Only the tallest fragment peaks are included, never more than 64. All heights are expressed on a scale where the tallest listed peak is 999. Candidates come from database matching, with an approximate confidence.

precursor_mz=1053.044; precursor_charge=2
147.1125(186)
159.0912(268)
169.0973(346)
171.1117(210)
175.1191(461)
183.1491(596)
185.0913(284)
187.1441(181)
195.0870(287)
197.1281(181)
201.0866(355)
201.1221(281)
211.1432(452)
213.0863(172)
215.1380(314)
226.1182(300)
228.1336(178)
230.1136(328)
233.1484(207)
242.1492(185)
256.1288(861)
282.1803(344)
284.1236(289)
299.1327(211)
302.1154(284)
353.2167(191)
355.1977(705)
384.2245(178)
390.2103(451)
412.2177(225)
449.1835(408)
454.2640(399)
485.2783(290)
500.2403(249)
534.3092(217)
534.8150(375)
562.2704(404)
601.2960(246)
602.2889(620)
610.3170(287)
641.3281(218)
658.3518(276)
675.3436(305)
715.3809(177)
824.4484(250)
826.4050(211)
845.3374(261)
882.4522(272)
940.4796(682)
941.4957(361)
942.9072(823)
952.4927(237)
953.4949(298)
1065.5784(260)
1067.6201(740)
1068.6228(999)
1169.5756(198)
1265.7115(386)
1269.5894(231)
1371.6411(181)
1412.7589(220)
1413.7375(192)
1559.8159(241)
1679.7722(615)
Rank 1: EAVSSAFFSLLQTLSTQFK isolated at M+1, probability 45%; alternatively none of these, probability 55%
Peak identities: 147.1125 y1; 201.0866 b2; 610.3170 y5; 824.4484 y7; 952.4927 y8; 953.4949 y8 M+1; 1065.5784 y9; 1265.7115 y11; 1412.7589 y12; 1559.8159 y13

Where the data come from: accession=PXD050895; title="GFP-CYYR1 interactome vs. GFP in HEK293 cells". Biological source: Homo sapiens. Conditions of this sample: strain: HEK293; material: cell lysate; extract: GFP-Trap affinity pull-down. The peptides result from digestion with trypsin. Spectra were recorded on Q Exactive HF-X using HCD fragmentation.